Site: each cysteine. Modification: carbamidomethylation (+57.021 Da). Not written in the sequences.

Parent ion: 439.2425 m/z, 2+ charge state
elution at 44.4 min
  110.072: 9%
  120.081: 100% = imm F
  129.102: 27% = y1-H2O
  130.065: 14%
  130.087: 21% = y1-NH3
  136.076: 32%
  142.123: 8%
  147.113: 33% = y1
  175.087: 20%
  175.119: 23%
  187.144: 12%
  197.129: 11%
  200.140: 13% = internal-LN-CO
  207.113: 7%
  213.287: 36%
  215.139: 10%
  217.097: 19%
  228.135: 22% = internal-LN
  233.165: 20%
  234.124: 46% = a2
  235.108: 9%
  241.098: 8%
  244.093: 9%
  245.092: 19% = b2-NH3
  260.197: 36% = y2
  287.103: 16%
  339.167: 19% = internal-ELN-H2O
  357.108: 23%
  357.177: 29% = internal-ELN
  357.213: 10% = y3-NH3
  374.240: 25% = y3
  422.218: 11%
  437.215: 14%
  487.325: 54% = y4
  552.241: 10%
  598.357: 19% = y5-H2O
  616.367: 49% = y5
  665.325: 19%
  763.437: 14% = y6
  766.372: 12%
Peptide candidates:
* NFELNLK - confident
Calculated mass: 876.4705 Da | Precursor mass error: -0.1 ppm | Cleavages seen: 6 of 6 | Protein: Pentatricopeptide repeat-containing protein 1, mitochondrial (PTCD1, O75127) | Protein's organism: Homo sapiens | Order taken from the database: none

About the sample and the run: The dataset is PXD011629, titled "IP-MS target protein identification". Proteolytic enzyme: trypsin. The data were collected using HCD fragmentation.